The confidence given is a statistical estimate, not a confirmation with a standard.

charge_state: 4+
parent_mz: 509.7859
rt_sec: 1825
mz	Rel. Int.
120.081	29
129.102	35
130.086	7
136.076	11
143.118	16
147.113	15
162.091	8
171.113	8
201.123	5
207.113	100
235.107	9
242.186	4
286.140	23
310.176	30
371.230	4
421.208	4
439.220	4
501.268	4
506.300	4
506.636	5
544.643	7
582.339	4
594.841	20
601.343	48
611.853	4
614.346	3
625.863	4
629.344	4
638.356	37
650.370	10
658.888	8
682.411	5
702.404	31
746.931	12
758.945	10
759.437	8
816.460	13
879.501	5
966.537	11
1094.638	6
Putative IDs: {"SFGLDIKSPGRVNIIEYK": "99%"}
Modified residues: none | Calculated mass: 2035.1102 Da | Mass error: +2.1 ppm | Explained intensity: 86% | Bonds covered: 11 of 17 | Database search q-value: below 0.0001 | Source protein: Peptidase M43 pregnancy-associated plasma-A domain-containing protein (Amuc_1119, B2UR60) | Protein positions: 89-106 | Neutral mass: 2035.114 Da | Order not shown by the fragments: P9-I15
Assigned peaks: 120.081 [immonium F] | 129.102 [y(1)-H2O] | 130.086 [y(1)-NH3] | 136.076 [immonium Y] | 143.118 [GL-CO internal] | 147.113 [y(1)] | 171.113 [GL internal] | 207.113 [a(2)] | 235.107 [b(2)] | 242.186 [IK internal] | 286.140 [GLD internal] | 310.176 [y(2)] | 421.208 [y(3)-H2O] | 439.220 [y(3)] | 506.300 [y(13)^3] | 506.636 [y(13)^3+i] | 544.643 [y(14)^3] | 582.339 [y(15)^3] | 594.841 [y(10)^2] | 601.343 [y(16)^3] | 638.356 [y(11)^2] | 650.370 [y(17)^3] | 702.404 [y(12)^2] | 758.945 [y(13)^2] | 816.460 [y(14)^2] | 966.537 [y(17)-NH3^2]

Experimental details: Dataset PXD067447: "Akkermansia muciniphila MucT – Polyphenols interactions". The sample derives from Akkermansia muciniphila ATCC BAA-835. Sample conditions: strain: MucT (ATCC BAA-835); material: cells; medium: basal medium; treatment: vehicle control; time: 12 h. Digestion was done with trypsin. Mass spectrometer: Orbitrap Exploris 480. Fragmentation method: HCD.